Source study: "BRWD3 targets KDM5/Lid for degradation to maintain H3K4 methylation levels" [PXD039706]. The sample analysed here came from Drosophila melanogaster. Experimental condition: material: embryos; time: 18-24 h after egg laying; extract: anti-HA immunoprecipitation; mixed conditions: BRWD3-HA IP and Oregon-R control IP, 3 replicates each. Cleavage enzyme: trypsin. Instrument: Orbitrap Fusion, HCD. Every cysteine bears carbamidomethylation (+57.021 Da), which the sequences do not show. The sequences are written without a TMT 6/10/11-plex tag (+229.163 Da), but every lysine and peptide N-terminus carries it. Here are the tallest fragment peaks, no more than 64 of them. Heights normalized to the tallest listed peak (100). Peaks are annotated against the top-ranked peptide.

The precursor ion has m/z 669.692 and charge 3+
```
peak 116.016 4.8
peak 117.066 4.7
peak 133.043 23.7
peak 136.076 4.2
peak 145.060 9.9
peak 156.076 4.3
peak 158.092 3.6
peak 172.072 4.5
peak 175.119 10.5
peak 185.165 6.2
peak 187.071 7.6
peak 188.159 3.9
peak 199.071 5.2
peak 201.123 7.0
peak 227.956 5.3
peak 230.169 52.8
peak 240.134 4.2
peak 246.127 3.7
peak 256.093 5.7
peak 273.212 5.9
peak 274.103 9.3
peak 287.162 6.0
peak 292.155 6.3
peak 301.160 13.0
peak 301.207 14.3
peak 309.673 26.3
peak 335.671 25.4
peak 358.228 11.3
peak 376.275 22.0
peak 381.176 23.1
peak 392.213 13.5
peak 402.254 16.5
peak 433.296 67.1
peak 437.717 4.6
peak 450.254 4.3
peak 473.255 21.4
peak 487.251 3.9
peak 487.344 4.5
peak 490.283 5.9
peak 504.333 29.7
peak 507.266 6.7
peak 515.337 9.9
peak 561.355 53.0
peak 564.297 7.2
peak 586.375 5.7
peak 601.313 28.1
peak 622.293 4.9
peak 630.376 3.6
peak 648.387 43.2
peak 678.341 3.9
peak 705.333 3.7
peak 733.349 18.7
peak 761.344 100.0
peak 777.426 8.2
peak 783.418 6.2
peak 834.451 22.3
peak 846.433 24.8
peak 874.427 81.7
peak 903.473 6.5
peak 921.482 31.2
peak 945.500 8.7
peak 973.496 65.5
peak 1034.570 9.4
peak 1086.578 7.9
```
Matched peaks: 376.275 y_1 | 433.296 y_2 | 504.333 y_3 | 561.355 y_4 | 648.387 y_5 | 777.426 y_6 | 834.451 y_7 | 921.482 y_8 | 1034.570 y_9 | 358.228 b_1 | 473.255 b_2 | 601.313 b_3 | 761.344 b_4 | 874.427 b_5 | 973.496 b_6 | 1086.578 b_7 | 630.376 y_5-H2O | 903.473 y_8-H2O | 733.349 a_4 | 846.433 a_5 | 945.500 a_6 | 117.066 int(SG-CO) | 145.060 int(SG) | 187.071 int(GE) | 201.123 int(IS) | 256.093 int(SGE-H2O) | 274.103 int(SGE) | 133.043 imm(C(cam)) | 230.169 whole tag
Peptide candidates:
#1 QDQCIVISGESGAGK (99%)
Modifications: only the fixed ones | Calculated monoisotopic mass: 2006.0508 Da | Share of listed intensity explained: 74% | Cleavages seen: 14 of 14 | Organism: Drosophila melanogaster